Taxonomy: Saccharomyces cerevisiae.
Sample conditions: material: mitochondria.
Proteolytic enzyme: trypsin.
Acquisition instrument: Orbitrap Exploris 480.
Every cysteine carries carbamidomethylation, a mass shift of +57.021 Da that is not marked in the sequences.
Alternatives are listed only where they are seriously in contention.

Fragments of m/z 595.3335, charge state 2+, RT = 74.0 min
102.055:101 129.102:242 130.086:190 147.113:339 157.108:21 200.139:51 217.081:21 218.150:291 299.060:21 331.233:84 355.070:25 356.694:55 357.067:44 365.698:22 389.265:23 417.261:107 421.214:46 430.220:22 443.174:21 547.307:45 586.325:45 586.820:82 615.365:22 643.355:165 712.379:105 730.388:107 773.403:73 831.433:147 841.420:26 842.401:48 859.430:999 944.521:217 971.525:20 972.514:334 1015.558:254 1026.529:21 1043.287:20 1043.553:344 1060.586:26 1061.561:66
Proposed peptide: RFLPESELAK
Estimated probability: 99%
Mods: none; Elemental formula: C54H88N14O16; Theoretical neutral mass: 1188.6503 Da; Error: +1.8 ppm; Share of listed intensity explained: 95%; Bond coverage: 6 of 9; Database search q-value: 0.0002; Taxon: Saccharomyces cerevisiae; Residues the ladder does not order: R1-L3, P4-E5
Peak annotations: y1 (147.113), y2 (218.150), y3 (331.233), y5 (547.307), y7 (773.403), b3 (417.261), b5 (643.355), b6 (730.388), b6^2+ (365.698), b7 (859.430), b7^2+ (430.220), b8 (972.514), b9 (1043.553), y1-H2O (129.102), y1-NH3 (130.086), y2-H2O (200.139), b6-H2O (712.379), b6-H2O^2+ (356.694), b7-H2O (841.420), b7-NH3 (842.401), b7-H2O^2+ (421.214), b9-NH3 (1026.529), a3 (389.265), a7 (831.433), a8 (944.521), a9 (1015.558), p-H2O^2+ (586.325), p-NH3^2+ (586.820), int ES (217.081), int PESE (443.174), imm. E (102.055)